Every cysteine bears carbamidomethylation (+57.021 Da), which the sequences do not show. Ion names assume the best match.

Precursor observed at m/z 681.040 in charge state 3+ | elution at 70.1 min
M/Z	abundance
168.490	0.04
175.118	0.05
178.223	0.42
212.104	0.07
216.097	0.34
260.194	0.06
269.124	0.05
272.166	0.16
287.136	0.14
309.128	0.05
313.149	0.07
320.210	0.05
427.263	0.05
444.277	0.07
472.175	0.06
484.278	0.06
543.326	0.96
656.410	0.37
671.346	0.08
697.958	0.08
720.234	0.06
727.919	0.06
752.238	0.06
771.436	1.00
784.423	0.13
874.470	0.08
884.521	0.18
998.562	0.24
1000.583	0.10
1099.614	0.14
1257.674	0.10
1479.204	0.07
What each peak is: y1 (175.118); b2 (216.097); b3-H2O (269.124); y5²⁺ (272.166); b3 (287.136); int(K(+114.04)AL) (427.263); y5 (543.326); y6 (656.410); b6 (671.346); y7 (771.436); b7 (784.423); y8 (884.521); y9 (998.562); y10 (1099.614); y12 (1257.674)
Hits:
* TNAAK(+114.04)ALGTTNIDLPASLR, probability 0.99
Modified residues: a diglycine remnant of ubiquitin on K5 | Explained intensity: 73% | Cleavages seen: 11 of 18 | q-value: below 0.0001 | Neutral mass: 2040.098 Da

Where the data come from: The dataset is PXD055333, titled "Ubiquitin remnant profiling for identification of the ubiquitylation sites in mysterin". Sample organism: Homo sapiens. Experimental condition: strain: HEK293T; material: cells; genotype: mysterin RZ finger mutant (H4509A) overexpression; extract: K-ε-GG ubiquitin remnant peptide enrichment. The protein sample was treated with trypsin for digestion. Acquisition: HCD on Orbitrap Fusion Lumos.